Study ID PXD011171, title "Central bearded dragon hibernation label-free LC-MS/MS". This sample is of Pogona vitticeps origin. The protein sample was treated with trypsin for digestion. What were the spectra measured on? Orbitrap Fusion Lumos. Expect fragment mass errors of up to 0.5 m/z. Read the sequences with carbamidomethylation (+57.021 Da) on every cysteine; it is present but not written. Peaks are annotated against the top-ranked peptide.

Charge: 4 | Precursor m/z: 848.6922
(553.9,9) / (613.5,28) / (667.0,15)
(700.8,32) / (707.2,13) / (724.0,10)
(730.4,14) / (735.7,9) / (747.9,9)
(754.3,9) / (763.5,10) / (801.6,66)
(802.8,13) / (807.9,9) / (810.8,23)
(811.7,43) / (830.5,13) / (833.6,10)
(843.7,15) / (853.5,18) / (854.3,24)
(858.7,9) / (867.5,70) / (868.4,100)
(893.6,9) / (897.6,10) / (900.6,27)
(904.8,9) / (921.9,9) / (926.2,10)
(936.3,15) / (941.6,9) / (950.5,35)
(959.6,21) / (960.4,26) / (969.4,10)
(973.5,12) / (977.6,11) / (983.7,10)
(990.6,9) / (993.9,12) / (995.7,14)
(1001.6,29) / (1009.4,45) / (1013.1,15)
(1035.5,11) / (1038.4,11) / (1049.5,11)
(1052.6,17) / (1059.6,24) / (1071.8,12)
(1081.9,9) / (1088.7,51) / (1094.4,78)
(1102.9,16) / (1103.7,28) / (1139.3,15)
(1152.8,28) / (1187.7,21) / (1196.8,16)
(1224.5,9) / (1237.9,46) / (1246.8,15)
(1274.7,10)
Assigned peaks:
ion	m/z
b10^2	553.9
y6	613.5
b12^2	667.0
y7	700.8
y8	801.6
y8 13C	802.8
b16^2	867.5
y9	900.6
y10-H2O or b29^3	983.7
y10	1001.6
b19^2	1009.4
b20^2	1059.6
y11	1088.7
b21-H2O^2	1094.4
b22^2	1152.8
y12	1187.7
b24-H2O^2	1237.9
b24^2	1246.8
y13	1274.7
Proposed peptide: SGSFGRRQDDLISSNIPSVTSVSTVTSPAGLQK
Est. probability: 99%
Formula: C143H239N43O52
Monoisotopic mass: 3390.7379 Da
Error: +0.5 ppm
Backbone bonds with an ion: 12 of 32
Precursor neutral mass: 3390.740 Da
Residues whose order the peaks leave open: S1-D10, S13-I16, P17-V19, P28-K33